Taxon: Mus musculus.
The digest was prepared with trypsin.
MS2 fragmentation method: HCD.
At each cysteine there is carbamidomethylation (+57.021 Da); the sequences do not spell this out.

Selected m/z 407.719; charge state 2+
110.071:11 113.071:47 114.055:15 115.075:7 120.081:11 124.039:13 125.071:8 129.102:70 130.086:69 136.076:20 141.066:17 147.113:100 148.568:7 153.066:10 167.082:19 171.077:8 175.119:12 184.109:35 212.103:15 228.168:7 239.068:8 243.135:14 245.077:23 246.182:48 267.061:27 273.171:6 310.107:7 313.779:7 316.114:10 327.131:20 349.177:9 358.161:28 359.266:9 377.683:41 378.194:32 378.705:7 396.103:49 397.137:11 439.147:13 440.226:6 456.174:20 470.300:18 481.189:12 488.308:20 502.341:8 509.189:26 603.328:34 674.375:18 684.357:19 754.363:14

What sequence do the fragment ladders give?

With a charge of 2+, the precursor at m/z 407.719 amounts to 813.423 Da as a neutral molecule.

y ions read from the C-terminal end; the starting point is water plus a proton (19.018):
y1 147.113: +128.095 = K
y2 246.182: +99.069 = V
y3 359.266: +113.084 = L/I
y4 488.308: +129.042 = E
y5 603.328: +115.020 = D
y6 674.375: +71.047 = A
Subtracting the last y ion from MH+: 140.06 = N with the terminal +26.02

b series from the N-terminal end, starting value H+ (1.007):
b1 141.066: +140.059 = N with the terminal +26.02
b2 212.103: +71.037 = A
b3 327.131: +115.028 = D
b4 456.174: +129.043 = E
End of the b ladder to MH+ - H2O: 340.25 = an unresolved gap

Answer: the peptide is (+26.02)-NADELVK, with calculated mass 813.423 Da. The mass differences alone cannot distinguish L from I.

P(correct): 0.90
Ions assigned:
113.071  a1
129.102  y1-18
130.086  y1-17
141.066  b1
147.113  y1
184.109  a2
212.103  b2
243.135  int EL
245.077  int DE
246.182  y2
310.107  b3-17
316.114  int ADE
327.131  b3
358.161  int DEL
359.266  y3
439.147  b4-17
456.174  b4
470.300  y4-18
488.308  y4
603.328  y5
674.375  y6